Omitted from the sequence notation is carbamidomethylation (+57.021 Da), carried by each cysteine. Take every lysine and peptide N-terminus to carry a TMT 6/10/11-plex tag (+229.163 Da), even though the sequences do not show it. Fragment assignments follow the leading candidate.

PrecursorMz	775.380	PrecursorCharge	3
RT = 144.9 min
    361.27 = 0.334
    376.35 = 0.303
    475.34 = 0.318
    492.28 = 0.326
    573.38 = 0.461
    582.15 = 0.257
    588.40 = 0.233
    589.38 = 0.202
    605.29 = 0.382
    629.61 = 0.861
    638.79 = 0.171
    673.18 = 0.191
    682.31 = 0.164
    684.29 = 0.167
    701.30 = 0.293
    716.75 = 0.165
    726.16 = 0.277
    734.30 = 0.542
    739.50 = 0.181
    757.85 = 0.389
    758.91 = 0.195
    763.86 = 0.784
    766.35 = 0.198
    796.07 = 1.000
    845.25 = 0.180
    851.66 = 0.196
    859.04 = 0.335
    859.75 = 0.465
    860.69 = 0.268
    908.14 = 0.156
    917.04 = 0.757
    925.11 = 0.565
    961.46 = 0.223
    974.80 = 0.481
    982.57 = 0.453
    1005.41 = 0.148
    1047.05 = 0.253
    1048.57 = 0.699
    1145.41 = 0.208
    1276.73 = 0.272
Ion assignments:
361.27 → y3
492.28 → y4
605.29 → y5
734.30 → y6
961.46 → y8
1048.57 → y9
1005.41 → b6
1276.73 → b9
638.79 → b9^2
739.50 → b11^2
796.07 → b12^2
917.04 → b14^2
982.57 → b15^2
1047.05 → b16^2
588.40 → y5-NH3
851.66 → b13-H2O^2
908.14 → b14-H2O^2
682.31 → b10^2 or b4
Interpretation: AFFSYCGTISNLELMEGR
ID confidence: high
Bonds covered: 9 of 17
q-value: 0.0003
Protein match: RRM domain-containing protein (PAPYR_870, A0ABQ8UV02)
Residues: 21-38
Species: Paratrimastix pyriformis
Measured neutral mass: 2323.118 Da
Residues the ladder does not order: A1-C6, G7-I9, G17-R18

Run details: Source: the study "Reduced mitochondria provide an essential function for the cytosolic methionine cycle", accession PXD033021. Material from Paratrimastix pyriformis was analysed. Conditions of this sample: material: cells; tmt channels: differential centrifugation subcellular fractions (LOPIT). For digestion, trypsin was used. How were the spectra acquired? On Orbitrap Fusion, using CID. Fragment tolerance: 0.5 m/z.